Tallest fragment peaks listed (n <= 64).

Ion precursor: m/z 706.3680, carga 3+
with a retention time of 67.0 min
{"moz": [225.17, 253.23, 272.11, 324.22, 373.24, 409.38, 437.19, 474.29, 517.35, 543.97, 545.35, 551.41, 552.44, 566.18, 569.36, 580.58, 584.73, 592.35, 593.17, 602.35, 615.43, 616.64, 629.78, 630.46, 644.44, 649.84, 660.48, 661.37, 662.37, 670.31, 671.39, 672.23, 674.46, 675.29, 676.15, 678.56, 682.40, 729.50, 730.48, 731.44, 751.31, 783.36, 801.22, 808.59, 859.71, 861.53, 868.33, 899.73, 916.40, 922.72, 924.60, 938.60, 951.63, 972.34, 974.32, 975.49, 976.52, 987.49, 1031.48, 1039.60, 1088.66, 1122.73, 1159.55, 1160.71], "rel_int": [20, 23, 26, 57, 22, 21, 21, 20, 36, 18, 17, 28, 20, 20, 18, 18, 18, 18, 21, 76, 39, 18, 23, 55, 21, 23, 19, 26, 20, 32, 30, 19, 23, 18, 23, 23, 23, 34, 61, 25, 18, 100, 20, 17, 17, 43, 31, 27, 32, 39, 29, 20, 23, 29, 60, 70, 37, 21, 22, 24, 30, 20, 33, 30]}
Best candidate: AVVLEDGALYVADS[Formyl]ANNLVR
Assignment confidence: 40%
Marked peaks: 543.97 = y_10++ | 566.18 = b_11++ | 592.35 = b_12-H2O++ | 615.43 = y_5 | 801.22 = y_7 | 868.33 = b_9 or y_16++ | 916.40 = y_8 | 922.72 = b_18++ | 924.60 = y_17++ | 972.34 = b_19++ | 974.32 = y_18++ | 987.49 = y_9 | 1031.48 = b_10

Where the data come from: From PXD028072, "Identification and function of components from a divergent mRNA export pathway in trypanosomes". Sample from Trypanosoma cruzi Dm28c. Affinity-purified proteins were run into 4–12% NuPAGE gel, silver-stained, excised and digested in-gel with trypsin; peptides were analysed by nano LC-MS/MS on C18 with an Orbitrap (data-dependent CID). Conditions of this sample: strain: Dm28c; genotype: wild type. Peptides were produced with trypsin as the protease. Tandem mass spectra were obtained on LTQ Orbitrap XL ETD. Low-resolution MS/MS; allow 0.5 m/z on fragment masses.